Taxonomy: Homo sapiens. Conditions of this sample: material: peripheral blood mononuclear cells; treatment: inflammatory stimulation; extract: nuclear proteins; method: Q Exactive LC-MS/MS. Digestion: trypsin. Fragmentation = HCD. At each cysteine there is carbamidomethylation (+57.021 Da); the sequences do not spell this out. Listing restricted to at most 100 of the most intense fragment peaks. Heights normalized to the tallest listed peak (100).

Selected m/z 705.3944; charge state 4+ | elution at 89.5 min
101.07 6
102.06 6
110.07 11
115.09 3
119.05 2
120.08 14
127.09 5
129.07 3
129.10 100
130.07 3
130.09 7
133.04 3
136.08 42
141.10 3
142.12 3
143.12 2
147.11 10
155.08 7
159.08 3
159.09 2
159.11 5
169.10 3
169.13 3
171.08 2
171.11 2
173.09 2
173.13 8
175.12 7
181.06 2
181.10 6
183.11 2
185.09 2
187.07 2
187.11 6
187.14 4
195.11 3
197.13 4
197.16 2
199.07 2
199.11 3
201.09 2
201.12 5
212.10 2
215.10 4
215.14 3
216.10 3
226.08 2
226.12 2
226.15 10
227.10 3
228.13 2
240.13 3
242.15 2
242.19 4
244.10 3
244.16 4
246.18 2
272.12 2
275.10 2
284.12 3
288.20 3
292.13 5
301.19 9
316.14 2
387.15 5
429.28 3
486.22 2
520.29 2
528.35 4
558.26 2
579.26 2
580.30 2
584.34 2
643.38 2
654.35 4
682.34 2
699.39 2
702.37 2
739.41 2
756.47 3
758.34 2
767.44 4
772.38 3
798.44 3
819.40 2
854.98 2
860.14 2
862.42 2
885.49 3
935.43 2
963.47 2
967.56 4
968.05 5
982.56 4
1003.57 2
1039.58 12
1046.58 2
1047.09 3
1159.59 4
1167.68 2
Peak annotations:
147.11	y1
244.16	y2
301.19	y3
429.28	y4
528.35	y5
643.38	y6
756.47	y7
982.56	y9
1039.58	y10
520.29	y10^2+
1167.68	y11
584.34	y11^2+
798.44	y15^2+
854.98	y16^2+
967.56	y18^2+
1046.58	y20^2+
242.19	b2
129.10	y1-H2O
130.09	y1-NH3
226.15	y2-H2O
141.10	b3-H2O^2+
199.11	b4-NH3^2+
102.06	imm. E
968.05	y18^2+ isotope
1047.09	y20^2+ isotope
Call: IKGDVDVSAPKLEGELKGPELDVKGPK
Certainty: very high
Calculated monoisotopic mass: 2817.5488 Da
Error: -0.1 ppm
Bond coverage: 15 of 26
Protein match: Neuroblast differentiation-associated protein AHNAK (AHNAK, Q09666)
Residues: 2326-2352
Organism: Homo sapiens